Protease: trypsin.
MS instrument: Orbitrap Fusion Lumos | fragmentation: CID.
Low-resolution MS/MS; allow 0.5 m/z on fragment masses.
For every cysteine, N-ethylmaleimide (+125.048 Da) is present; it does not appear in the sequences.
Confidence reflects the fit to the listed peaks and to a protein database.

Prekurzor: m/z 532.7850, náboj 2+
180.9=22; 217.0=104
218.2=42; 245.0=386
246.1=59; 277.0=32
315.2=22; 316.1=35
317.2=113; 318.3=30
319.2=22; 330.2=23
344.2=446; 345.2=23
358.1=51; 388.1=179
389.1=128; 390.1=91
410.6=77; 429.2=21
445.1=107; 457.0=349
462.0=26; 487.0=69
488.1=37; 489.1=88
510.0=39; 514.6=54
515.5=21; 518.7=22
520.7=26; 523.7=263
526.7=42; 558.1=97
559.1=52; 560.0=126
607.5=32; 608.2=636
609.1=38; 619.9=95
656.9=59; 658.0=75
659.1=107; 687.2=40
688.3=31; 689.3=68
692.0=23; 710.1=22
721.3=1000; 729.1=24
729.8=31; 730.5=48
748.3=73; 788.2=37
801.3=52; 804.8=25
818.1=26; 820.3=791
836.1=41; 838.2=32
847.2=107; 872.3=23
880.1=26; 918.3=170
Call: DEVLYQVAK - 0.99
Modifications: none
Molecular formula: C48H77N11O16
Theoretical neutral mass: 1063.5550 Da
Precursor error: +0.4 ppm
Bond coverage: 7 of 8
Order not fixed by the main ion series: D1-E2
Peak assignments: a2 217.0, b2 245.0, a3 316.1, y3 317.2, b3 344.2, y4 445.1, b4 457.0, precursor-H2O(2+) 523.7, y5 608.2, y5 M+1 609.1, b5 619.9, y6 721.3, b6 748.3, y7 820.3, b7 847.2, b8 918.3